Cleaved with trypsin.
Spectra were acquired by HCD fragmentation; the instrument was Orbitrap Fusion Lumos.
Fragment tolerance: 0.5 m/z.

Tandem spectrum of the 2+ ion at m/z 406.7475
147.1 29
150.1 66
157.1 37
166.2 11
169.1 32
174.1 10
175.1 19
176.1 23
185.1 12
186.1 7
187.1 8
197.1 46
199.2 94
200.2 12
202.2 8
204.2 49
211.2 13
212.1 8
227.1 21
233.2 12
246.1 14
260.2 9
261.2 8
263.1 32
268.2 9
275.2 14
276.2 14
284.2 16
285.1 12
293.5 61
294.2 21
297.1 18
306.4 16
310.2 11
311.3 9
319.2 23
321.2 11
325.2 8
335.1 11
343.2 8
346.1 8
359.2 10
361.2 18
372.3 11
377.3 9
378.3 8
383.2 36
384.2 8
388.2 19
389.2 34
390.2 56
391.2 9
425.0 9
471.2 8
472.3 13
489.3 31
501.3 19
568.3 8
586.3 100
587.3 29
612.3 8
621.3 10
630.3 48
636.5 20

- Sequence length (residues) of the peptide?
  Residue count: 8.

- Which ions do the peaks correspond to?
  - y1, 147.1
- a2, 199.2
- y2, 204.2
- b2, 227.1
- y3, 319.2
- y4-H2O, 372.3
- y4, 390.2
- y4 M+1, 391.2
- y5-H2O, 471.2
- y5, 489.3
- y6-H2O, 568.3
- y6, 586.3
- y6 M+1, 587.3

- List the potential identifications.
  {"ILPVADGK": "99%"}